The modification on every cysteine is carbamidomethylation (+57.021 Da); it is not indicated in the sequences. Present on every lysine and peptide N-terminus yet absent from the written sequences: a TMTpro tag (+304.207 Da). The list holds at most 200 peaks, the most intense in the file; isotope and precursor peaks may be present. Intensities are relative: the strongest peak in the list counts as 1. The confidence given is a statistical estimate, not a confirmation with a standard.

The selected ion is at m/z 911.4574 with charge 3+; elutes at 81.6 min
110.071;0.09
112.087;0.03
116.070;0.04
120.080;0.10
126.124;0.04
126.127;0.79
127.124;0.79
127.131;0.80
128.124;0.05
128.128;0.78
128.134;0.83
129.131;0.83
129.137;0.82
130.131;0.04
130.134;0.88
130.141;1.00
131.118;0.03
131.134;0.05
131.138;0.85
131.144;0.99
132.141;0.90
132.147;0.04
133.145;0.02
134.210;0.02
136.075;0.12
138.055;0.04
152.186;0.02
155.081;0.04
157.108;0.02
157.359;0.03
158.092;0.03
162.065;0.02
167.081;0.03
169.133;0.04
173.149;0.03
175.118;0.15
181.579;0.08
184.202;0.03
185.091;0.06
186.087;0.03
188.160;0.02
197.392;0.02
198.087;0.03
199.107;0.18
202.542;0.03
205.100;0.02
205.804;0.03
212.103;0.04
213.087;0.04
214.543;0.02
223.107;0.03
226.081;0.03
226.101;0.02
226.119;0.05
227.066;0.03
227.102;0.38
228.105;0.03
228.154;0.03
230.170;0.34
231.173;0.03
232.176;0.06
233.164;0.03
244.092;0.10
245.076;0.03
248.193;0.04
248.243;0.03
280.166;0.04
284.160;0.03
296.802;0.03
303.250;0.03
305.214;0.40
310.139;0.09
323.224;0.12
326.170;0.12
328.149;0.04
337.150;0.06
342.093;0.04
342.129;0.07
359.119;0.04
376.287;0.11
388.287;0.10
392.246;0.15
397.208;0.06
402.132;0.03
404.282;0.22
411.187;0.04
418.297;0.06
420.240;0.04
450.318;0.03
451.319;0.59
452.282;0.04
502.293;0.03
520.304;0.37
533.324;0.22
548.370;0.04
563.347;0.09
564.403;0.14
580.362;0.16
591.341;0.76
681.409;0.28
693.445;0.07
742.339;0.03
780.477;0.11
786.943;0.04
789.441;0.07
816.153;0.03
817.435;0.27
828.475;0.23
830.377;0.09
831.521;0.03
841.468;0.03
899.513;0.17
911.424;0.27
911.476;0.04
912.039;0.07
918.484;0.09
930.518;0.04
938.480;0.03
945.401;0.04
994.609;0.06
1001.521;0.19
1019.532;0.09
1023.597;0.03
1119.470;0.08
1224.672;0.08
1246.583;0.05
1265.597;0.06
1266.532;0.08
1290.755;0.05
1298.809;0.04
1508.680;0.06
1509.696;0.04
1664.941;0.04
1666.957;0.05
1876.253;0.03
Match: SQAPETTMDQDPEVAFTEK [99%]
Mass error: -0.1 ppm
Explained intensity: 73%
Protein: RRP12-like protein (Rrp12, Q6P5B0)
Residues: 72-90
Neutral mass: 2731.350 Da
Order not fixed by the main ion series: P4-E5, M8-D9, Q10-D11, P12-V14
Peaks accounted for: 451.32 y1 | 580.36 y2 | 681.41 y3 | 828.48 y4 | 899.51 y5 | 1224.67 y8 | 392.25 b1 | 520.30 b2 | 591.34 b3 | 817.44 b5 | 918.48 b6 | 1019.53 b7 | 1265.60 b9 | 1508.68 b11 | 502.29 b2-H2O | 1001.52 b7-H2O | 563.35 a3 | 789.44 a5 | 310.14 internal PET-H2O | 326.17 internal PEV | 328.15 internal PET | 342.13 internal DPE | 359.12 internal DQD | 397.21 internal PEVA | 120.08 Imm-F | 305.21 whole tag | 126.12 reporter | 126.13 reporter | 127.12 reporter | 127.13 reporter | 128.12 reporter | 128.13 reporter | 128.13 reporter | 129.13 reporter | 129.14 reporter | 130.13 reporter | 130.13 reporter | 130.14 reporter | 131.13 reporter | 131.14 reporter | 131.14 reporter | 132.14 reporter | 132.15 reporter | 133.15 reporter
Likely co-fragmented peptide: VEPQATISEIK, charge 2, m/z 912.04; its peaks: 533.32 b2 | 564.40 y2 | 693.45 y3 | 780.48 y4 | 930.52 b6 | 994.61 y6 | 1290.76 y9

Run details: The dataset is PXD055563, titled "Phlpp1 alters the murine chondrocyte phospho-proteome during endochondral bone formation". Organism of origin: Mus musculus. The sample: material: chondrocytes; extract: total protein (unenriched); fraction: 01. The proteins had been digested by trypsin. Measurements were performed with Orbitrap Fusion Lumos as the instrument.